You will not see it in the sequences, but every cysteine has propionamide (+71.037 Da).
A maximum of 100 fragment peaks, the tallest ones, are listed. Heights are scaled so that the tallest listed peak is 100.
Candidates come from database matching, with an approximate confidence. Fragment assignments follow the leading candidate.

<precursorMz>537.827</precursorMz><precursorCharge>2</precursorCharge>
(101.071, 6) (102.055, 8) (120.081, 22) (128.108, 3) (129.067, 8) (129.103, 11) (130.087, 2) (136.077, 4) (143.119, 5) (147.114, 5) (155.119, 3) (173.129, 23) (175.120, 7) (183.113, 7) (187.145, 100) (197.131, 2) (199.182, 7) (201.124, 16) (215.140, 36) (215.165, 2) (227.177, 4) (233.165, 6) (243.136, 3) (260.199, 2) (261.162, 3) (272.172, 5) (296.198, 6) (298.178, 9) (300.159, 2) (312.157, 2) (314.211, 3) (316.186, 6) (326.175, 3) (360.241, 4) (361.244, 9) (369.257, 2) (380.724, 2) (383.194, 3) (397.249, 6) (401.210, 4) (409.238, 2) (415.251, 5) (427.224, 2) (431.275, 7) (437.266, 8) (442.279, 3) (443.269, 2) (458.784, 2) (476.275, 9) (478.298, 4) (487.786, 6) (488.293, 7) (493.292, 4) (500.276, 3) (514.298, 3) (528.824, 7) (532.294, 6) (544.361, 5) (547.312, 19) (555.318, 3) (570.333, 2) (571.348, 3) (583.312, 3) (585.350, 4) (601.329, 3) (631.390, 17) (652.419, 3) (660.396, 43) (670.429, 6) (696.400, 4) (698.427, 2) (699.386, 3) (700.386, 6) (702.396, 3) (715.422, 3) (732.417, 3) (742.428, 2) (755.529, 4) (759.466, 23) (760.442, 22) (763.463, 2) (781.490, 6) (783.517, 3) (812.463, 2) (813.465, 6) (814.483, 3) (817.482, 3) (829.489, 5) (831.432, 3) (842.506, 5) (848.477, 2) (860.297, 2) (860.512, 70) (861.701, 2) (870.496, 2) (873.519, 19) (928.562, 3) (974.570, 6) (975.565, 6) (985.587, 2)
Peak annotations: y1-H2O = 129.103, y1-NH3 = 130.087, y1 = 147.114, int TV-CO = 173.129, int TV-H2O = 183.113, a2 = 187.145, b2-H2O = 197.131, int TV = 201.124, b2 = 215.140, y2 = 260.199, int LTV-H2O = 296.198, b3-H2O = 298.178, int IAD = 300.159, int LTV = 314.211, b3 = 316.186, y3 = 361.244, b4-H2O = 397.249, y4 = 476.275, y9-H2O^2 = 478.298, prec-H2O^2 = 528.824, y5 = 547.312, y6 = 660.396, b7-H2O = 696.400, y7 = 759.466, y8-H2O = 842.506, y8 = 860.512
Peptide: TLTVIADTIK (good, 90%); or TLTVIADTLK (speculative, 5%)
Modified residues: none; Chemical formula: C48H87N11O16; Bond coverage: 8 of 9; Neutral mass: 1073.639 Da

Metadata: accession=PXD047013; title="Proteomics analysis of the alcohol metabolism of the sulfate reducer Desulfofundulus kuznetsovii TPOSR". Sample: Desulfofundulus sp. TPOSR. Conditions of this sample: strain: TPOSR (DSM 110707); genome: GCF_011393055.1; material: cells; treatment: lactate (20 mM) as electron donor; time: mid-exponential phase. The peptides come from proteins digested with trypsin. Tandem mass spectra were obtained on Orbitrap Exploris 480 by means of HCD fragmentation.